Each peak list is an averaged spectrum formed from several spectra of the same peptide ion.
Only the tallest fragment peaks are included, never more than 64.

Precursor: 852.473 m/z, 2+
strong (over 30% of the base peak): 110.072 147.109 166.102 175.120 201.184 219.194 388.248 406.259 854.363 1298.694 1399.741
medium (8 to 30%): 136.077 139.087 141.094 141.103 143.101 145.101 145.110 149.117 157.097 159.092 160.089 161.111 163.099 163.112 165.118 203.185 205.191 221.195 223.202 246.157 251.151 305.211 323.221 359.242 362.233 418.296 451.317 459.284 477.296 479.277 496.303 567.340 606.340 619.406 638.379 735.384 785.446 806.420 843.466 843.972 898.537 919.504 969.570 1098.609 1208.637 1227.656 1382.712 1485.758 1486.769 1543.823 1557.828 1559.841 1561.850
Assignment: [iTRAQ8plex]-TAEEAIFAAHLAR (confidence 99%)
Mods: an iTRAQ 8-plex tag on the N-terminus; Bonds covered: 12 of 12; Protein: Thiazole synthase (thiG, P30139); Organism: Escherichia coli; Residues whose order the peaks leave open: none
Peak annotations:
110.072	imm(H)
175.120	y1
246.157	y2
305.211	whole tag
359.242	y3
406.259	b1
459.284	b2-H2O
477.296	b2
479.277	y4-NH3
496.303	y4
567.340	y5
606.340	b3
638.379	y6
735.384	b4
785.446	y7
806.420	b5
843.466	precursor-H2O++
843.972	precursor-NH3++
898.537	y8
919.504	b6
969.570	y9
1098.609	y10
1208.637	b9
1227.656	y11
1298.694	y12

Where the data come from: The biological source of the sample is Escherichia coli. Fragmentation | HCD.